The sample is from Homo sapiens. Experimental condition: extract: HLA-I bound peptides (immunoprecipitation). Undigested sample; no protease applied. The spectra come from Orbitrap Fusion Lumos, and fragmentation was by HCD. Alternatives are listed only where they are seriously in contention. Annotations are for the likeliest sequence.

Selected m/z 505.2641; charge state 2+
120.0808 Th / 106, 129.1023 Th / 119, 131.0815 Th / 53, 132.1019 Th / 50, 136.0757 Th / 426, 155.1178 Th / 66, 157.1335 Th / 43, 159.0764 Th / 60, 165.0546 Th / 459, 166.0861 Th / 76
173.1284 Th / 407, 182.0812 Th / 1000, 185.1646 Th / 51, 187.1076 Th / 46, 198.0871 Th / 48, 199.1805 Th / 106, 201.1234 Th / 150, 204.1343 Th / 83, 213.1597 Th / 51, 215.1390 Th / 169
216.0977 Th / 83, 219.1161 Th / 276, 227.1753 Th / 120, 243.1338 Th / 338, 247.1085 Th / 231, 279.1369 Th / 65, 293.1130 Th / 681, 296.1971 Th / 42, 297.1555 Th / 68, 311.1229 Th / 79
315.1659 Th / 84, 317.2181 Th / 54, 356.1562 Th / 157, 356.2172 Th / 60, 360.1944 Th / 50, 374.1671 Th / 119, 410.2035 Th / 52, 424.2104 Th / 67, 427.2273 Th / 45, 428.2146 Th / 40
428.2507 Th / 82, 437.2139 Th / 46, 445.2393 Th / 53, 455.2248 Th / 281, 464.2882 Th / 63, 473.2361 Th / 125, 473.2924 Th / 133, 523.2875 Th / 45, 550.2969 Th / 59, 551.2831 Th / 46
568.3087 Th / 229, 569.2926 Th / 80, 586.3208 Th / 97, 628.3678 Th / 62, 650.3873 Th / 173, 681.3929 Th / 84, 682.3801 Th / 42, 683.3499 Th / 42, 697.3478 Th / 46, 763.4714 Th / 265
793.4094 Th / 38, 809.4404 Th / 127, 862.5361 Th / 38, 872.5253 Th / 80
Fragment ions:
182.0812 → y_1 +Y
311.1229 → y_2 +E
424.2104 → y_3 +L
159.0764 → b_2 +GT
374.1671 → b_4 +NT
473.2361 → b_5 +V
586.3208 → b_6 +I
293.1130 → y_2-H2O
356.1562 → b_4-H2O
455.2248 → b_5-H2O
568.3087 → b_6-H2O
569.2926 → b_6-NH3
681.3929 → b_7-H2O
682.3801 → b_7-NH3
131.0815 → a_2
445.2393 → a_5
173.1284 → internal TV-CO
185.1646 → internal VI-CO
198.0871 → internal TN-H2O
199.1805 → internal IL-CO
201.1234 → internal TV
213.1597 → internal VI
215.1390 → internal LE-CO
216.0977 → internal TN
227.1753 → internal IL
243.1338 → internal LE
297.1555 → internal NTV-H2O
315.1659 → internal NTV
356.2172 → internal ILE
428.2507 → internal NTVI
136.0757 → imm. Y
Suggested sequence: GTNTVILEY
P(correct): 0.99
Formula: C45H72N10O16; Bonds covered: 6 of 8; Neutral mass: 1008.514 Da